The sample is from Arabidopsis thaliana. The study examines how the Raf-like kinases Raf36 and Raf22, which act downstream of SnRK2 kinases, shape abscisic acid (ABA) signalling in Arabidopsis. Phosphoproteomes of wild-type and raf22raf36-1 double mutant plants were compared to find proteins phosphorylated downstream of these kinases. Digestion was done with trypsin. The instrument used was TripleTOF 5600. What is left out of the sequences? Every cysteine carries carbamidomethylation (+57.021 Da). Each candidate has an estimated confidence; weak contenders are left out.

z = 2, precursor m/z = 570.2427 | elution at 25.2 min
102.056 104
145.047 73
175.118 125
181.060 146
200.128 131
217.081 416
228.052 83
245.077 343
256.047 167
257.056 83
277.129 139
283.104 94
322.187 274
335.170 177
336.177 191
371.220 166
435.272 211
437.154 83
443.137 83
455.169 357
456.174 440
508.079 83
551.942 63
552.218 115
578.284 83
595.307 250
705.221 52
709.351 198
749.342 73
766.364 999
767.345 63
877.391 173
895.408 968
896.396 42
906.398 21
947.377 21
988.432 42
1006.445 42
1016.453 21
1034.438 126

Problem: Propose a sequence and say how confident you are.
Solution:
* DEEGNCIFR, almost certain, 99%

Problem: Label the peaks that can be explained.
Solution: 175.118 is y_1+ +R | 322.187 is y_2+ +F | 435.272 is y_3+ +I | 595.307 is y_4+ +C | 709.351 is y_5+ +N | 766.364 is y_6+ +G | 895.408 is y_7+ +E | 245.077 is b_2+ +DE | 705.221 is b_6+ | 578.284 is y_4-NH3+ | 749.342 is y_6-NH3+ | 877.391 is y_7-H2O+ | 1006.445 is y_8-H2O+ | 217.081 is a_2+ | 102.056 is imm. E

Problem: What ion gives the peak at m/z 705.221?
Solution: Peak m/z 705.221 -> b_6+: the first 6 residues (DEEGNC), charge 1+.

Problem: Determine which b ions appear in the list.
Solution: b2 and b6.

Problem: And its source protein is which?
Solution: Porphobilinogen deaminase, chloroplastic (HEMC, Q43316), residues 327 to 335; it is shared, with other genes numbering 2.

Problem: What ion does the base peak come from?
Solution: The ion observed at m/z 766.364 is y_6+. It represents the last 6 residues (GNCIFR), charge 1+.